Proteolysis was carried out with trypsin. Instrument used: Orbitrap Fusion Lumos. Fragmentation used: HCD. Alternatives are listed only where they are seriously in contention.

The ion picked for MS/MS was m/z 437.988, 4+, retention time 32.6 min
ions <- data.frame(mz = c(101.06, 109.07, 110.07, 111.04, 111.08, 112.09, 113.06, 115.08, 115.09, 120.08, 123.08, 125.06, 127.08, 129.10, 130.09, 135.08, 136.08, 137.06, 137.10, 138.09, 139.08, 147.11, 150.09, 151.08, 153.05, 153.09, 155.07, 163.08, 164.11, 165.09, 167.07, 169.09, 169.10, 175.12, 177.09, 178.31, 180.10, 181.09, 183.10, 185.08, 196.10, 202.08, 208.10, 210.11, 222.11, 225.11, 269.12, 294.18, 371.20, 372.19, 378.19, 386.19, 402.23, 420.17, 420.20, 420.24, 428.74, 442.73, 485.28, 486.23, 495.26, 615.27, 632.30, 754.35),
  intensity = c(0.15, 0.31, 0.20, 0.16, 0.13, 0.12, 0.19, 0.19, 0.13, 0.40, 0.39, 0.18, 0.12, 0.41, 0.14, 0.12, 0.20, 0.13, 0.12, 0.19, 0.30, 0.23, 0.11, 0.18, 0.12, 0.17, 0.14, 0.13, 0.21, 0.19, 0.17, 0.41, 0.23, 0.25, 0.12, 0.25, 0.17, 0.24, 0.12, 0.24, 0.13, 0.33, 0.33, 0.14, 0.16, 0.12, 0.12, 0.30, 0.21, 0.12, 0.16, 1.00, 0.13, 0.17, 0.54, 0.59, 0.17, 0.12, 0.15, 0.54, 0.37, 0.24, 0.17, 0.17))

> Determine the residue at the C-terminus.
K, lysine.

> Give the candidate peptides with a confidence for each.
* RVDDERIITGVSNFK [99%]

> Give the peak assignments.
147.11 y1 +K
294.18 y2 +F
495.26 y4 +SN
371.20 b3 +RVD
486.23 b4 +D
615.27 b5 +E
386.19 b6^2+ +R
442.73 b7^2+ +I
129.10 y1-H2O
130.09 y1-NH3
120.08 b2-NH3^2+
754.35 b6-NH3
112.09 immonium R-NH3

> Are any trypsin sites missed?
missed=2; after R1 and R6.